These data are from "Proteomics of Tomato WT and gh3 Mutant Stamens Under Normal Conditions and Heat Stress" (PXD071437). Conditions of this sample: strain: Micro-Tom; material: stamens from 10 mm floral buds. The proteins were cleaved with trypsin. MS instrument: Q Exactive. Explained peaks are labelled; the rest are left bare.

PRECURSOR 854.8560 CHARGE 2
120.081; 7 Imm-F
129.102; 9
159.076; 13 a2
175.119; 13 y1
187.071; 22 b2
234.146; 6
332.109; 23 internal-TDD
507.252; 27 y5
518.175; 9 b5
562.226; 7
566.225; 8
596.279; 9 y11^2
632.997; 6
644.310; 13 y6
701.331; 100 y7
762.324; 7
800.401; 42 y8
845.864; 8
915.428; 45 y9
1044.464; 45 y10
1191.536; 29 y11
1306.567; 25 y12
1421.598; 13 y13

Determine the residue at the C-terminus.
Arginine, R.

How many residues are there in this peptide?
The peptide has 16 residues.

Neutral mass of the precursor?
Neutral mass: 1707.697 Da; formula: (m/z − 1.00728) × 2.

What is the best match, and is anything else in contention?
DATDDFEDVGHSSSAR
Posterior probability: 99%

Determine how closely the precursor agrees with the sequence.
Calculated m/z 854.8559 implies an error of +0.1 ppm.

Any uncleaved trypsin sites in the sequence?
No.

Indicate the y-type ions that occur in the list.
y1, y5, y6, y7, y8, y9, y10, y11, y12 and y13.

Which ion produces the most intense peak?
The signal at m/z 701.331 corresponds to y7, namely the last 7 residues (GHSSSAR), charge 1+.